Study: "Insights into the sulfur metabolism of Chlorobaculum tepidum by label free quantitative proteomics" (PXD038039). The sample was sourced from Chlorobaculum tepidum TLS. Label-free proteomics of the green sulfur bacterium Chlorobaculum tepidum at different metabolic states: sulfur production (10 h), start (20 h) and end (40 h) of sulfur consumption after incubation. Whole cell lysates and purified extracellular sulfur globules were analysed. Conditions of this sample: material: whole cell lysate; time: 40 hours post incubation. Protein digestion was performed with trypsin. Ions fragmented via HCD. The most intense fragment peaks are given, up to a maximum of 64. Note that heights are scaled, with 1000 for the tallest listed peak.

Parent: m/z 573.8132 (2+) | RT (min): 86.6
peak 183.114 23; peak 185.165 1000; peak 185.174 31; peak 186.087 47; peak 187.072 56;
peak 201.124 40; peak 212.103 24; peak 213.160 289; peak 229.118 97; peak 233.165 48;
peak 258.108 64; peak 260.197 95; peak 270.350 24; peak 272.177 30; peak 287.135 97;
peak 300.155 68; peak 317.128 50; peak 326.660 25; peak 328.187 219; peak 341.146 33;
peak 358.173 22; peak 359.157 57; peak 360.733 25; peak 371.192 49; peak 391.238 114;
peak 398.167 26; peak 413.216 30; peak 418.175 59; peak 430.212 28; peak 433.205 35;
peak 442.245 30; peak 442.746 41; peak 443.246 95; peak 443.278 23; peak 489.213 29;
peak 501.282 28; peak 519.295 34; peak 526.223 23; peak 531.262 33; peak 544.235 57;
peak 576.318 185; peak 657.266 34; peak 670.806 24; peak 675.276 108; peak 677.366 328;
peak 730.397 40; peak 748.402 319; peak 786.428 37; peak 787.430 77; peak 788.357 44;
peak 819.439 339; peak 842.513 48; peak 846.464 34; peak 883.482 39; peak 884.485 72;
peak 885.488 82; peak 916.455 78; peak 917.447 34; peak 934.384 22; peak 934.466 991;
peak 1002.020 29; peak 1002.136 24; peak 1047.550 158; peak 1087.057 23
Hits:
1) VLDAATGQMLK	99%
Elemental formula: C49H87N13O16S
Calculated monoisotopic mass: 1145.6114 Da
Precursor mass error: +0.4 ppm
Backbone bonds with an ion: 9 of 10
Protein: WD-repeat family protein (CT1986, Q8KB12)
Taxon: Chlorobaculum tepidum
Order not fixed by the main ion series: L10-K11
Explained peaks: [(185.165, "a2"), (186.087, "GQ internal"), (187.072, "DA internal"), (201.124, "LD-28 internal"), (213.160, "b2"), (229.118, "LD internal"), (258.108, "DAA internal"), (260.197, "y2"), (287.135, "TGQ internal"), (300.155, "LDA internal"), (317.128, "GQM internal"), (328.187, "b3"), (358.173, "ATGQ internal"), (359.157, "DAAT internal"), (371.192, "LDAA internal"), (391.238, "y3"), (418.175, "TGQM internal"), (430.212, "GQML internal"), (501.282, "y4-18"), (519.295, "y4"), (576.318, "y5"), (677.366, "y6"), (730.397, "y7-18"), (748.402, "y7"), (819.439, "y8"), (916.455, "y9-18"), (917.447, "y9-17"), (934.466, "y9"), (1047.550, "y10")]